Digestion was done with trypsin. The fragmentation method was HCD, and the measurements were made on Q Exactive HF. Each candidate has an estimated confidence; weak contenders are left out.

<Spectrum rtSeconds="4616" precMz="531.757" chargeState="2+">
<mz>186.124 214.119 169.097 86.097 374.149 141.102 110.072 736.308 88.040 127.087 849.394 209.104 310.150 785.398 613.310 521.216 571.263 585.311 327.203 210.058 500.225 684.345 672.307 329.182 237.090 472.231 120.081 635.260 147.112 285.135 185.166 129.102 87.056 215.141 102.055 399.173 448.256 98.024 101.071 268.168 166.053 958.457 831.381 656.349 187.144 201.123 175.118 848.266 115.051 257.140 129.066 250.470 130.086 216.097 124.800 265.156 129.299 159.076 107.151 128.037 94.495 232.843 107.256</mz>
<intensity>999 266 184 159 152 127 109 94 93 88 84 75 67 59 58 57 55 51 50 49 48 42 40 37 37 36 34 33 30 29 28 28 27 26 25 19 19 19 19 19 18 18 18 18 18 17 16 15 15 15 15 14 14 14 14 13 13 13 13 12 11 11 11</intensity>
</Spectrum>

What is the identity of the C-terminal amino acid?
M = methionine.

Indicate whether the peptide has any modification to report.
Yes, it bears oxidation on M9.

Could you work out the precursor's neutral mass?
Mass (neutral) 1061.499 Da, computed as (m/z − 1.00728) × 2.

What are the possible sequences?
NVLTNFHAM(ox)
Estimated confidence: confident, 99%

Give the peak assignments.
a2 at 186.124, b2 at 214.119, imm(L/I) at 86.097, y3 at 374.149, imm(H) at 110.072, y6 at 736.308, y7 at 849.394, int(HA) at 209.104, y3-64 at 310.150, y7-64 at 785.398, y4 at 521.216, y5-64 at 571.263, b3 at 327.203, int(TNFH) at 500.225, y6-64 at 672.307, int(LTN) at 329.182, y2 at 237.090, imm(F) at 120.081, y5 at 635.260, int(FH) at 285.135, a1 at 87.056, int(LT) at 215.141, y1-64 at 102.055, y1 at 166.053, y7-18 at 831.381, int(LT-28) at 187.144, int(FH-28) at 257.140, int(TN) at 216.097